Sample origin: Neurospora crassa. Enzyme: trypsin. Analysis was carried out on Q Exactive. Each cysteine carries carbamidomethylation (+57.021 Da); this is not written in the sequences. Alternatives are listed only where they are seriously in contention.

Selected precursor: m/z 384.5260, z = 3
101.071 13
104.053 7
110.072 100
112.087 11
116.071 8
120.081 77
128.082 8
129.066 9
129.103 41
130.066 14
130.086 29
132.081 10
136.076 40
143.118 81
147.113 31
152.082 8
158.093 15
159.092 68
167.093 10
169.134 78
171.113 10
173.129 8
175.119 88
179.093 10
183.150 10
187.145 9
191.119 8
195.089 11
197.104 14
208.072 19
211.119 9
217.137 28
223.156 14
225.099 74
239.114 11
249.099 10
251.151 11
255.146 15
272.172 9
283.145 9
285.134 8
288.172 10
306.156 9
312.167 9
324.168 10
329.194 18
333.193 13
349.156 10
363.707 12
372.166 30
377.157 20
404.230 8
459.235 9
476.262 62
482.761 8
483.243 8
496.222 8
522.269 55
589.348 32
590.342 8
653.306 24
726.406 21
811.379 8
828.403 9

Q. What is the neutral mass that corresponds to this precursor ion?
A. By the relation M = (m/z − 1.00728) × 3, M is 1150.556 Da.

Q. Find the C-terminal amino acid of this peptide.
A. It is lysine (K).

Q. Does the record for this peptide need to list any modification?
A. No reportable modification.

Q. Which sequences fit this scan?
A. VSHFYNAWK, high, 99%

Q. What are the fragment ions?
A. immonium H at 110.072, immonium F at 120.081, y1-H2O at 129.103, y1-NH3 at 130.086, immonium Y at 136.076, y1 at 147.113, immonium W at 159.092, b3-H2O at 306.156, b3 at 324.168, y2 at 333.193, int(SHF) at 372.166, y3 at 404.230, int(FYNA) at 496.222, y6-NH3 at 811.379, y6 at 828.403

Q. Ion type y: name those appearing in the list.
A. y1, y2, y3 and y6.

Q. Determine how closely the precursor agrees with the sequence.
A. The error is +0.2 ppm, given a calculated m/z of 384.5259.

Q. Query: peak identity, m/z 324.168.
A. The identity of the m/z 324.168 peak is b3: the first 3 residues (VSH), charge 1+.